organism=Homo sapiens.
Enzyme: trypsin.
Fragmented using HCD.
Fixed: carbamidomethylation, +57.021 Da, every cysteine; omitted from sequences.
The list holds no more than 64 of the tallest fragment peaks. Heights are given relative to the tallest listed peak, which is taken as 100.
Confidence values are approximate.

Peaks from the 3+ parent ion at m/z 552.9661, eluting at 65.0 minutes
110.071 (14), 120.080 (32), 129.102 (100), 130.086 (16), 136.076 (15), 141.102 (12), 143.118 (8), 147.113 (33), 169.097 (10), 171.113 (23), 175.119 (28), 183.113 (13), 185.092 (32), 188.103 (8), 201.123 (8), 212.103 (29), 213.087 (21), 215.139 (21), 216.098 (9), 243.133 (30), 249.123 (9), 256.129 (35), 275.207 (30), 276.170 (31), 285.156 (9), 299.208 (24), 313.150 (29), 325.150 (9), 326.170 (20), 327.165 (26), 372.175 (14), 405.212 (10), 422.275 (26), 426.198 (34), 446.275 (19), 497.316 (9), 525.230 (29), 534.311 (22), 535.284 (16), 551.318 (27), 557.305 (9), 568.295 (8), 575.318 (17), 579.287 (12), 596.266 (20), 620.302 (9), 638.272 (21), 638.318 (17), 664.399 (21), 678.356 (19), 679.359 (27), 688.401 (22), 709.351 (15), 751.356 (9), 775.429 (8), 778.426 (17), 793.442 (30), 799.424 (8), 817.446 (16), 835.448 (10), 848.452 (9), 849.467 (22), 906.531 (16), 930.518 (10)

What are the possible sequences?
[Acetyl]-APNTPDILEIEFKK (prob. 99%)

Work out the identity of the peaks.
y1-H2O = 129.102, b4 = 426.198, y1 = 147.113, immonium F = 120.080, y2 = 275.207, y6 = 793.442, PNT internal = 313.150, PNTPD internal = 525.230, y4 = 551.318, y3 = 422.275, b6 = 638.272, y5 = 664.399, PDI internal = 326.170, y7 = 906.531, y1-NH3 = 130.086, EIE internal = 372.175, a2 = 183.113, EFK internal = 405.212, b7 = 751.356, b3 = 325.150, PDILE internal = 568.295, y6-H2O = 775.429

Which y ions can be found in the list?
y1, y2, y3, y4, y5, y6 and y7.

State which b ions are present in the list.
b3, b4, b6 and b7.

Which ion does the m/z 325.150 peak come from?
m/z 325.150, ion b3, the first 3 residues (APN), charge 1+.

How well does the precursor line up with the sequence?
We calculate m/z 552.9663, so the error is -0.3 ppm.